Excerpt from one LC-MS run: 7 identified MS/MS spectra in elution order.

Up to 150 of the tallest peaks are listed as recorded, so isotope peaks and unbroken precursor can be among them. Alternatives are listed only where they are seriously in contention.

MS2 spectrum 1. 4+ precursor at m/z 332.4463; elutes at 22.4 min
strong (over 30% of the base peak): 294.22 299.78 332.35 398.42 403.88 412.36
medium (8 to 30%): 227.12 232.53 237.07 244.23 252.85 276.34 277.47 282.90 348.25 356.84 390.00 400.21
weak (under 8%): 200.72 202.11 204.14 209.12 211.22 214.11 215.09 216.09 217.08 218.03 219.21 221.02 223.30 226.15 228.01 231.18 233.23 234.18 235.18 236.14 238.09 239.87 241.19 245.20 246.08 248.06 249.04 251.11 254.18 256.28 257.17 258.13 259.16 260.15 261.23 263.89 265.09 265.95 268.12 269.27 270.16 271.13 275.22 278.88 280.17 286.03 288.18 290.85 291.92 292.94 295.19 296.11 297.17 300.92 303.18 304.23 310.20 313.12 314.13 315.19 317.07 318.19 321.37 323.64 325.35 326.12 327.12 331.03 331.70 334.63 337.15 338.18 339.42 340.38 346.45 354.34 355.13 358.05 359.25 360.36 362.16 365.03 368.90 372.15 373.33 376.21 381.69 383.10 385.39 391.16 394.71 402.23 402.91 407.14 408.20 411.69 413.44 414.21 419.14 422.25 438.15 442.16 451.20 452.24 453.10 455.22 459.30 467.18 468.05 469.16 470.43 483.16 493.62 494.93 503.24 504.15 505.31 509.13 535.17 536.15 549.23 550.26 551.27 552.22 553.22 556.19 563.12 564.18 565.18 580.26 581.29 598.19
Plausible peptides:
- SRPTRPQPLFK | 0.99
Protein match: CTP synthase (pyrG, P13242)
Neutral mass: 1325.756 Da
Ion assignments: 412.36 b7^2, 299.78 b5^2, 294.22 y2, 348.25 b6^2, 227.12 b2-17, 276.34 y2-18, 244.23 b2, 232.53 b6^3, 252.85 y4^2

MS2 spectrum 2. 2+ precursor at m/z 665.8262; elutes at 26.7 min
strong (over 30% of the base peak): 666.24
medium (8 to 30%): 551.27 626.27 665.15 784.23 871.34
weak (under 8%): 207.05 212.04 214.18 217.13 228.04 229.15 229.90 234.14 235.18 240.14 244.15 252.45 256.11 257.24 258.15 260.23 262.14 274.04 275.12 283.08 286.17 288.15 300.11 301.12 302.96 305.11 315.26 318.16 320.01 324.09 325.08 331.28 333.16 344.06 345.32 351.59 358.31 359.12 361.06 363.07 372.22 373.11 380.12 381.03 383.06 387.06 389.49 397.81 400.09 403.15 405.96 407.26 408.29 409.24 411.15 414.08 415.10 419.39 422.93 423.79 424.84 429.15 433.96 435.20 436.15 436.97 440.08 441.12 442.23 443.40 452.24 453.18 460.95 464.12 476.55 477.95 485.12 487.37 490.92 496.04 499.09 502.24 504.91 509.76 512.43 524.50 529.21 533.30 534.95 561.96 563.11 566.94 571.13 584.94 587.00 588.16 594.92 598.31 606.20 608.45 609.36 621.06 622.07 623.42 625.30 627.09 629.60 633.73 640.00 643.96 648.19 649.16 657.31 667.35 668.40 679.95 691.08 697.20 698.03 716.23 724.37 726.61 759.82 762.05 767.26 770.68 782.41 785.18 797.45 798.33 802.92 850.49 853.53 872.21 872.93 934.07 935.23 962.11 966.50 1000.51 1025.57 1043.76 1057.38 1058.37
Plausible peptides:
- AAMGESSAPSGPLR | 0.99
Protein match: HTH-type transcriptional regulator GltR (gltR, P94501)
Neutral mass: 1329.638 Da
Ion assignments: 626.27 y6, 871.34 y9, 784.23 y8, 627.09 y6 isotope, 1057.38 y11, 697.20 y7, 1000.51 y10, 288.15 y2, 785.18 y8 isotope, 274.04 b3, 872.21 y9 isotope, 698.03 y7 isotope

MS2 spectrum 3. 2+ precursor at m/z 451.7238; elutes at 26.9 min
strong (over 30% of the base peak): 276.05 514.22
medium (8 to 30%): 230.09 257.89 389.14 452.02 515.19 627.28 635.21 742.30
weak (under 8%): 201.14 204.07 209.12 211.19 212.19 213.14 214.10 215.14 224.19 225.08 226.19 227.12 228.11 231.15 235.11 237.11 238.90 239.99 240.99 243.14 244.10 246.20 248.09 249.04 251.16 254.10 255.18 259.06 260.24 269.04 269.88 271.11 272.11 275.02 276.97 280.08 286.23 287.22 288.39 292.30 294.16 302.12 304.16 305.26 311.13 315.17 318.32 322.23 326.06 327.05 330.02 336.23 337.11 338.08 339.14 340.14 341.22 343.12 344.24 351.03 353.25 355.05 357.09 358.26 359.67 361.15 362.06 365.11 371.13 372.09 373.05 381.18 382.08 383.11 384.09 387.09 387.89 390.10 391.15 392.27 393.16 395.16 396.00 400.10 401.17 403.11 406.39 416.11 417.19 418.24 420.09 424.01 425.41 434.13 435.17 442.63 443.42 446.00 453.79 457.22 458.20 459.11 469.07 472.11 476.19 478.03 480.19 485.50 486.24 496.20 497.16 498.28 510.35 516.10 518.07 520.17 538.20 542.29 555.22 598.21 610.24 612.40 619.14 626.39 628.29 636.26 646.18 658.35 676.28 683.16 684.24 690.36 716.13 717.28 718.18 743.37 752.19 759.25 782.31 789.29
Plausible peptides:
- C[Carbamidomethyl]DIPIER | 0.99
Protein match: Putative toxin YopC (yopC, O31935)
Neutral mass: 901.433 Da
Ion assignments: 514.22 y4, 276.05 b2, 627.28 y5, 515.19 y4 isotope, 257.89 y4^2 or b2-18, 389.14 b3, 742.30 y6, 361.15 a3, 417.19 y3, 248.09 a2, 628.29 y5 isotope, 304.16 y2, 390.10 b3 isotope, 743.37 y6 isotope, 418.24 y3 isotope

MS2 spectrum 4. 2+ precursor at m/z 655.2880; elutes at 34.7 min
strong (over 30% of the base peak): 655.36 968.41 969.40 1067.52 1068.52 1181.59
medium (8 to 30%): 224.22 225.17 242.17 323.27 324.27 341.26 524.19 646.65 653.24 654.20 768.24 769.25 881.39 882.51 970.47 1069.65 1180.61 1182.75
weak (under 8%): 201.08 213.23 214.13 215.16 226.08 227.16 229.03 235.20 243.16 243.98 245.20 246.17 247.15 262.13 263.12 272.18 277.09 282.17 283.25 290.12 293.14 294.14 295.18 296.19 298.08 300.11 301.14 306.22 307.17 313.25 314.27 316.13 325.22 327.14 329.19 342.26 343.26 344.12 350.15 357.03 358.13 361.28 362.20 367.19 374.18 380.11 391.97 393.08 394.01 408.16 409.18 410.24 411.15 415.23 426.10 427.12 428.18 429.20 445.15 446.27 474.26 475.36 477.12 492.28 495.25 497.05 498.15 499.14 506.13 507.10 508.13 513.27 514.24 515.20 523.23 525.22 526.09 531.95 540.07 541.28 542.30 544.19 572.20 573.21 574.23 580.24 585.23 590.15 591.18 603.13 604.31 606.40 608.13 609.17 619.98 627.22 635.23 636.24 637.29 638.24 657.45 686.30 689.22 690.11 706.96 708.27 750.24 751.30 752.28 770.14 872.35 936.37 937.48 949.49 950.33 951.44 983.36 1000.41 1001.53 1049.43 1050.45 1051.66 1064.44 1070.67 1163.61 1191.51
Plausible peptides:
- MNQWM[Oxidation]ELADR | 0.90
Protein match: Biotin synthase (bioB, P53557)
Neutral mass: 1308.561 Da
Ion assignments: 361.28 y3, 474.26 y4, 936.37 y7, 344.12 y3-17, 290.12 y2, 229.03 b2-17, 374.18 b3, 1064.44 y8, 362.20 y3 isotope, 475.36 y4 isotope, 937.48 y7 isotope

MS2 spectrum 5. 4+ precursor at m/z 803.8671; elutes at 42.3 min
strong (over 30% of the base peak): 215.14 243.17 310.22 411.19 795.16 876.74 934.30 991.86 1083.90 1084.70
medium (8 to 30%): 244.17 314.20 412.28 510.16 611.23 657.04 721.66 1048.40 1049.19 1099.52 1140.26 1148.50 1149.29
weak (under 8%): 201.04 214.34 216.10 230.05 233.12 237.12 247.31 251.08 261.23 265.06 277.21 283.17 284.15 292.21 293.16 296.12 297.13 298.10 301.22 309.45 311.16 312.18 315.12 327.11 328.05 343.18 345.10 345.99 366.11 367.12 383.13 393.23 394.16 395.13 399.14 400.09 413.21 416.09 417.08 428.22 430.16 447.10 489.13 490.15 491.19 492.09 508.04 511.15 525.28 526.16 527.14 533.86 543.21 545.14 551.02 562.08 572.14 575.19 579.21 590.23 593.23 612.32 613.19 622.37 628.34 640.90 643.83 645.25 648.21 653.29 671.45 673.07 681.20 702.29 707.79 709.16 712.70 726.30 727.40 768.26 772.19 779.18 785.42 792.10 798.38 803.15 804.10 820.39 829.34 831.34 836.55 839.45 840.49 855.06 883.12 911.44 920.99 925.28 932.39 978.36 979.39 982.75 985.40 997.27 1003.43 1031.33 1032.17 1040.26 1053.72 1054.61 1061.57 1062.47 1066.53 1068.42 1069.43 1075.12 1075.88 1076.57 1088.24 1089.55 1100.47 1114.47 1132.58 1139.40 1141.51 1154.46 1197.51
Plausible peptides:
- HVVSEAGRPDVFFTEFTNSESYC[Carbamidomethyl]HPDGK | 0.90
Protein match: Probable tRNA-dihydrouridine synthase 2 (dus2, O31546)
Neutral mass: 3211.439 Da
Ion assignments: 721.66 b13^2, 1048.40 b10, 1140.26 y19^2, 416.09 y4, 237.12 b2, 417.08 y4 isotope

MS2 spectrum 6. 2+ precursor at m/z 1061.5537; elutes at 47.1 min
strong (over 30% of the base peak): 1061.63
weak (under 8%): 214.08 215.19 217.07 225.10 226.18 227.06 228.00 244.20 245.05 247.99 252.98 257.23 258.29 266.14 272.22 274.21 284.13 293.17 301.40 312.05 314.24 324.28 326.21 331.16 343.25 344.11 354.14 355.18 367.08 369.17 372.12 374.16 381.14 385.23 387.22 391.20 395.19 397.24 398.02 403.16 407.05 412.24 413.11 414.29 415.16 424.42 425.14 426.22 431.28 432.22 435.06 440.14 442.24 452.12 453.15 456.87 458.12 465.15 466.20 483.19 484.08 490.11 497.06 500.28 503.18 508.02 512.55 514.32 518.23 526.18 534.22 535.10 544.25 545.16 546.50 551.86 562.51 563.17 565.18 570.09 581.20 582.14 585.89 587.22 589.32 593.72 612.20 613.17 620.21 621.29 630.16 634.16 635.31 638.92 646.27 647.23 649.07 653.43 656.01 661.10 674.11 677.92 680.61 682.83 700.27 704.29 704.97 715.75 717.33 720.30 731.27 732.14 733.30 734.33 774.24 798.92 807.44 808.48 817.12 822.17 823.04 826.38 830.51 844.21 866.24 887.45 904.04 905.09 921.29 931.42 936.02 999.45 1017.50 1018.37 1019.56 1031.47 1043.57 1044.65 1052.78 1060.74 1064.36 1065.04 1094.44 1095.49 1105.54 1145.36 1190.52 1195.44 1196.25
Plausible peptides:
- EADHKPEPIAIVGMSGVFPK | 0.99
Protein match: Polyketide synthase PksN (pksN, O31782)
Neutral mass: 2121.093 Da
Ion assignments: 581.20 b5, 244.20 y2, 563.17 b5-18, 453.15 b4, 391.20 y3, 425.14 a4, 1017.50 b9, 807.44 b7, 435.06 b4-18, 1052.78 precursor-18^2, 904.04 y17^2, 226.18 y2-18, 582.14 b5 isotope, 1018.37 b9 isotope, 999.45 b9-18, 808.48 b7 isotope, 374.16 y3-17, 1105.54 y11, 887.45 b8-17

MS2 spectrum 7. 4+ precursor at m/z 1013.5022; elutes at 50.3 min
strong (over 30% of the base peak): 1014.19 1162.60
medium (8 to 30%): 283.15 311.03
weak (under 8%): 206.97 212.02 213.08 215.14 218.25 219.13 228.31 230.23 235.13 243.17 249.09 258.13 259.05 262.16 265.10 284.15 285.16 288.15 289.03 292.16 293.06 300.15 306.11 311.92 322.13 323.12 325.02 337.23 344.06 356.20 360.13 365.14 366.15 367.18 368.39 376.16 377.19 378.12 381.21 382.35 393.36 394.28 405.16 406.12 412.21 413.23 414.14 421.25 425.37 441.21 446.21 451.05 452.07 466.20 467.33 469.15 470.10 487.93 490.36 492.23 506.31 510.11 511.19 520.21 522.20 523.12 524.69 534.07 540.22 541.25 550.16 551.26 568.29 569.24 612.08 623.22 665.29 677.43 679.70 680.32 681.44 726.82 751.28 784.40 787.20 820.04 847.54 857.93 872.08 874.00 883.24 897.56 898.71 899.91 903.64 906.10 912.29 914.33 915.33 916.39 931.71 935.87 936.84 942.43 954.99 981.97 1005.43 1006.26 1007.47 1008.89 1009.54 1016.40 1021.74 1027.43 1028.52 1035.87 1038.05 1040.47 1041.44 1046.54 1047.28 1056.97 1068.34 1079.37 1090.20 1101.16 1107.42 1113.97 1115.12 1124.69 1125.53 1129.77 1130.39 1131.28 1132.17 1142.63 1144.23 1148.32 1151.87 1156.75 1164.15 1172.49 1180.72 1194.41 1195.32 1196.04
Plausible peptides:
- YFTGVPSPVKRPEDTDMVIFRENTEDIYAGIEYAK | 0.90
Protein match: Isocitrate dehydrogenase [NADP] (icd, P39126)
Neutral mass: 4049.980 Da
Ion assignments: 283.15 a2, 311.03 b2, 218.25 y2, 381.21 y3, 469.15 b4, 412.21 b3, 510.11 y4, 550.16 b5-18, 680.32 y6, 568.29 b5, 751.28 y7, 914.33 y8, 1009.54 y9-18, 382.35 y3 isotope, 470.10 b4 isotope, 511.19 y4 isotope, 681.44 y6 isotope, 915.33 y8 isotope, 551.26 b5-18 isotope, 569.24 b5 isotope

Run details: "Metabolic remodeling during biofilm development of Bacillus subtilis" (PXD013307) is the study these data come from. Taxon: Bacillus subtilis subsp. subtilis NCIB 3610 = ATCC 6051 = DSM 10. The sample: strain: NCIB 3610; material: pellicle biofilm cells; time: 32 h. Cleavage enzyme: trypsin. Fragmented using HCD. Expect fragment mass errors of up to 0.5 m/z.